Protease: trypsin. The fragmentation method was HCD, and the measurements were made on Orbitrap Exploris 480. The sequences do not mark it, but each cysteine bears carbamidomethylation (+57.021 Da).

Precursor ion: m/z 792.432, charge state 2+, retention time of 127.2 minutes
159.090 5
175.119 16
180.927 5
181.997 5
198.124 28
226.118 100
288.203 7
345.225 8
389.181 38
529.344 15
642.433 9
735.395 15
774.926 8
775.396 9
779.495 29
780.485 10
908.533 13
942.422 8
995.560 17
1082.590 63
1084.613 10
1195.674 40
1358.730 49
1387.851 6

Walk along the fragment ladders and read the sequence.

The precursor ion at m/z 792.432 carries charge 2+, so its neutral mass is 1582.849 Da.

y series, read from the C-terminus, starting from water plus a proton (19.018):
y1 175.119: +156.101 = R
y2 288.203: +113.084 = L/I
y3 345.225: +57.022 = G
y5 529.344: +184.119 = a gap consistent with A + L/I
y6 642.433: +113.089 = L/I
y7 779.495: +137.062 = H
y8 908.533: +129.038 = E
y9 995.560: +87.027 = S
y10 1082.590: +87.030 = S
y11 1195.674: +113.084 = L/I
y12 1358.730: +163.056 = Y
Beyond the last y ion, up to the whole peptide (MH+): 225.13 = a gap consistent with P + Q

Series: b; read from: N-terminus; start: a proton (1.007):
b2 226.118: +225.111 = a gap consistent with P + Q
b3 389.181: +163.063 = Y
b ion 942.422: +553.241 = residues not identified by this step

What the steps support is [225.111 Da]YLSSEHL[184.119 Da]GLR; they leave the rest open. Each L may be isoleucine.

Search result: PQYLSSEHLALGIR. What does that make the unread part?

- PQ: calculated 225.111, observed 225.111
- AL: calculated 184.121, observed 184.119
The peptide's calculated mass is 1582.847 Da.

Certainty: confident
Peak labels: 226.118 is b2, 1082.590 is y10, 1358.730 is y12, 1195.674 is y11, 389.181 is b3, 779.495 is y7, 198.124 is a2, 995.560 is y9, 175.119 is y1, 735.395 is y13-NH3^2+, 529.344 is y5, 908.533 is y8, 642.433 is y6, 942.422 is b8, 345.225 is y3, 288.203 is y2